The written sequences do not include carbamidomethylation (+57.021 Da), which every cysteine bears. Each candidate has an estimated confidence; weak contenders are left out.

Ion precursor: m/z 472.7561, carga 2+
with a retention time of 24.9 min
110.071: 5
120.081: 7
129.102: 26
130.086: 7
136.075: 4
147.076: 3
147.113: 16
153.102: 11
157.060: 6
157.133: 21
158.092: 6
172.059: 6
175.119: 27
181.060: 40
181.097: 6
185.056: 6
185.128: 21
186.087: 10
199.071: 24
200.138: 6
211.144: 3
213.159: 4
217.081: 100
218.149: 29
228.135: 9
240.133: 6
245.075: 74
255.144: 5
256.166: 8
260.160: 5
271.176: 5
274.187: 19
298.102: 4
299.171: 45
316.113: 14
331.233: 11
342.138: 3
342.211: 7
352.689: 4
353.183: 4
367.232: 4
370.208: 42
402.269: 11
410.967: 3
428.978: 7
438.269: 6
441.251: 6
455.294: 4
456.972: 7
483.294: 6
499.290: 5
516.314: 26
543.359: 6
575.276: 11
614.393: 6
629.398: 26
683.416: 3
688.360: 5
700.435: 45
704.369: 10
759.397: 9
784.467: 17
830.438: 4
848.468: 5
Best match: DEALNAIAK - 99%
Molecular formula: C40H69N11O15 | Calculated monoisotopic mass: 943.4975 Da | Error: +0.2 ppm | Matched intensity: 64% | Stretches of unproven order: D1-E2
Peak assignments: a2 (217.08), b2 (245.08), y7 (700.44), internal-ALN (299.17), internal-ALNA (370.21), y2 (218.15), y6 (629.40), y1-H2O (129.10), y5 (516.31), internal-AL (185.13), internal-AL-CO (157.13), y1 (147.11), b3 (316.11), y3 (331.23), y4 (402.27), internal-NA (186.09), internal-LN (228.14), internal-AIA (256.17), y7-NH3^2 (342.21), y1-NH3 (130.09), internal-NA-CO (158.09), y2-H2O (200.14), y5-NH3 (499.29), b3-H2O (298.10)

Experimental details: enzyme=trypsin. MS2 spectra: HCD, acquired on Q Exactive.